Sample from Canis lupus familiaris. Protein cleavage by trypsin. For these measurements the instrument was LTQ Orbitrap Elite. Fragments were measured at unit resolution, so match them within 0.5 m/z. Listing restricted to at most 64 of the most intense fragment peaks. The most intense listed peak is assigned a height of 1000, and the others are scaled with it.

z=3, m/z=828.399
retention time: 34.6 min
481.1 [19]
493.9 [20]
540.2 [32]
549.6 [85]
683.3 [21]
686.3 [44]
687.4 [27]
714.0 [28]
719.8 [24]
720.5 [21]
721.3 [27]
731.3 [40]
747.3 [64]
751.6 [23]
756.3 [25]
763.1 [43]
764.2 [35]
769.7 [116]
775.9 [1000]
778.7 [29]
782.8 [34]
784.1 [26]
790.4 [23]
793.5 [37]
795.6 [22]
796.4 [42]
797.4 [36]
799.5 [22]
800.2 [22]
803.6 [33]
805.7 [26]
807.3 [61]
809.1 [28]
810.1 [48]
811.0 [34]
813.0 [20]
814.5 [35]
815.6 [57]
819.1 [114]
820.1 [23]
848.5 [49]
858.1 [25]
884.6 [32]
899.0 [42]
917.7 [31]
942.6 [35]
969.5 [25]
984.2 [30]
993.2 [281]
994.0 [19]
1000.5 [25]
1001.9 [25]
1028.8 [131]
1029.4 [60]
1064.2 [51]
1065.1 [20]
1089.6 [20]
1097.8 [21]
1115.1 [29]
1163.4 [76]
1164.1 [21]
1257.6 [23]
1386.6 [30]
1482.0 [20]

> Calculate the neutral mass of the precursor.
2482.175 Da, i.e. (m/z − 1.00728) × 3.

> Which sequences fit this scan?
* SAPTAATSTSPREEPGEKGGPGEGGR, near certain, 99%

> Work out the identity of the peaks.
y9 at 814.5 | y11 at 1000.5 | y12++ at 549.6 | y17++ at 848.5 | y18++ at 899.0 | y19++ at 942.6 | y20++ at 993.2 | y21++ at 1028.8 | y22++ at 1064.2 | y24+++ at 775.9 | b13 at 1257.6 | b14 at 1386.6 | y24-H2O+++ at 769.7

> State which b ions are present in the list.
b13 and b14.

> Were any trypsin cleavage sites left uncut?
After R12 and K18; 2 in total.